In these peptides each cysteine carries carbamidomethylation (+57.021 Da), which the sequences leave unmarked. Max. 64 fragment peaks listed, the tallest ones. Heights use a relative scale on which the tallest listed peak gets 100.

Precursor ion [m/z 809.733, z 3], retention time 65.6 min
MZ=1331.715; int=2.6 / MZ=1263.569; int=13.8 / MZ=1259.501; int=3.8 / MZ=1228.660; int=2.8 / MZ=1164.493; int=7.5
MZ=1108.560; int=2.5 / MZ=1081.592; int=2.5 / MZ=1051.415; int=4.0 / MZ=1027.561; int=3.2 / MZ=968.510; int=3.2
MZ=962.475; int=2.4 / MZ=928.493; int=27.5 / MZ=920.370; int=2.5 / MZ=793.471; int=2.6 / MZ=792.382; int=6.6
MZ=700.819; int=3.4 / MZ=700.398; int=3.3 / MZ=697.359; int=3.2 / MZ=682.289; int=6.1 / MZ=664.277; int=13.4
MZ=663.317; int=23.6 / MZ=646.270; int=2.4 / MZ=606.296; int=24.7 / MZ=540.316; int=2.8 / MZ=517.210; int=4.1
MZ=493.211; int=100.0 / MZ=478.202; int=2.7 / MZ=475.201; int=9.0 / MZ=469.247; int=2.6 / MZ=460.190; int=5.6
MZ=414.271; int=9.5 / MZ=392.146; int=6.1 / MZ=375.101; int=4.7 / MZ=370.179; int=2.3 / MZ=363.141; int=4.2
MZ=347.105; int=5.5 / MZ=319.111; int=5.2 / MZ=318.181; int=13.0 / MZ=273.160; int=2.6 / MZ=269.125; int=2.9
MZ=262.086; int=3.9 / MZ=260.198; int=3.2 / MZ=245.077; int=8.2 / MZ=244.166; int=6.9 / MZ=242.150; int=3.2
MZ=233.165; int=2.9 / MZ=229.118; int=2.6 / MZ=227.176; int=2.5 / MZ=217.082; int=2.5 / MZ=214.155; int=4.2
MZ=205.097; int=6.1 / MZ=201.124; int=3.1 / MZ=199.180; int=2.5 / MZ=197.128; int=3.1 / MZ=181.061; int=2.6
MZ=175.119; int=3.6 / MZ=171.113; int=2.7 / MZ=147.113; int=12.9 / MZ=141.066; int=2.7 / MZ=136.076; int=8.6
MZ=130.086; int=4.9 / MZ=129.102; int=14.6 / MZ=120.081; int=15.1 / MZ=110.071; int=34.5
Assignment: DEFIYHDMIVHVPMATNPGIK (high, 99%)
Formula: C110H167N27O31S2 | Calculated mass: 2426.1763 Da | Explained intensity: 38% | Bonds covered: 12 of 20 | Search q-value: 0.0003 | Protein's organism: Dehalobacter restrictus | Measured neutral mass: 2426.177 Da | Order not shown by the fragments: D1-E2, I4-D7, P13-M14, A15-N17, P18-G19
Ions assigned: y1 at 147.113; y2 at 260.198; y4 at 414.271; y7 at 700.398; y9 at 928.493; y10 at 1027.561; b2 at 245.077; b3 at 392.146; b7 at 920.370; b8 at 1051.415; b9 at 1164.493; b10 at 1263.569; b11^2+ at 700.819; y1-18 at 129.102; y1-17 at 130.086; b8-18^2+ at 517.210; a2 at 217.082; internal-NPG at 269.125; H immonium at 110.071; F immonium at 120.081; Y immonium at 136.076

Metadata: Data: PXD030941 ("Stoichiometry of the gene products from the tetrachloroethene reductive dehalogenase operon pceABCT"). Biological source: Dehalobacter restrictus. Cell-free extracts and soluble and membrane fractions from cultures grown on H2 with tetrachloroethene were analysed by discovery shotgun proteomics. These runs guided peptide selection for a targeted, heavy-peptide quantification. Protease for the digest: trypsin. For these measurements the instrument was Orbitrap Exploris 480 and fragmentation was done by HCD.